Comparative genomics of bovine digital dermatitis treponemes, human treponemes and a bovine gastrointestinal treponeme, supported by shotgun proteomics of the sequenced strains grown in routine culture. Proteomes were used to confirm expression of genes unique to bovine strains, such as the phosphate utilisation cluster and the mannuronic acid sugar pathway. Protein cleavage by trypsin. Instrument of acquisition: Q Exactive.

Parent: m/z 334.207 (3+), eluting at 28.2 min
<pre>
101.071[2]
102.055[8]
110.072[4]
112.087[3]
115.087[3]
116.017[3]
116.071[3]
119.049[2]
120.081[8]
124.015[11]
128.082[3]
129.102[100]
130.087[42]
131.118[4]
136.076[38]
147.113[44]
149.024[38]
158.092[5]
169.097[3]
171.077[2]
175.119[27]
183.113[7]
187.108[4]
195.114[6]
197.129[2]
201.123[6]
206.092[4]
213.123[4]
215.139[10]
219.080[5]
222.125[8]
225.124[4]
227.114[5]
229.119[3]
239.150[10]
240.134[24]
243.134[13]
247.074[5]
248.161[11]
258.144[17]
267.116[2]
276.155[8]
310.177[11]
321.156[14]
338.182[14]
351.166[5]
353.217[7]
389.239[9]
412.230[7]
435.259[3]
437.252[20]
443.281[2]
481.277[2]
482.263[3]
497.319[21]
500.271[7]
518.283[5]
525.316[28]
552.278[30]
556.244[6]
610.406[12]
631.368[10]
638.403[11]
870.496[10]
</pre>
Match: LQKIELEK
P(correct): 99%
Modifications: none
Molecular formula: C45H81N11O14
Monoisotopic mass: 999.5964 Da
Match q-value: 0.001
Matched peaks:
<pre>
101.071[2] [Q immonium]
102.055[8] [E immonium]
110.072[4] [?]
112.087[3] [?]
115.087[3] [?]
116.017[3] [?]
116.071[3] [?]
119.049[2] [?]
120.081[8] [?]
124.015[11] [?]
128.082[3] [?]
129.102[100] [y1-H2O]
130.087[42] [y1-NH3]
131.118[4] [?]
136.076[38] [?]
147.113[44] [y1]
149.024[38] [?]
158.092[5] [?]
169.097[3] [?]
171.077[2] [?]
175.119[27] [?]
183.113[7] [?]
187.108[4] [?]
195.114[6] [?]
197.129[2] [?]
201.123[6] [?]
206.092[4] [?]
213.123[4] [?]
215.139[10] [?]
219.080[5] [?]
222.125[8] [?]
225.124[4] [b2-NH3]
227.114[5] [?]
229.119[3] [?]
239.150[10] [?]
240.134[24] [?]
243.134[13] [?]
247.074[5] [?]
248.161[11] [?]
258.144[17] [y2-H2O]
267.116[2] [?]
276.155[8] [y2]
310.177[11] [?]
321.156[14] [?]
338.182[14] [?]
351.166[5] [?]
353.217[7] [b3-NH3]
389.239[9] [y3]
412.230[7] [?]
435.259[3] [y7-H2O^2]
437.252[20] [?]
443.281[2] [?]
481.277[2] [?]
482.263[3] [?]
497.319[21] [?]
500.271[7] [y4-H2O]
518.283[5] [y4]
525.316[28] [?]
552.278[30] [?]
556.244[6] [?]
610.406[12] [?]
631.368[10] [y5]
638.403[11] [?]
870.496[10] [y7-NH3]
</pre>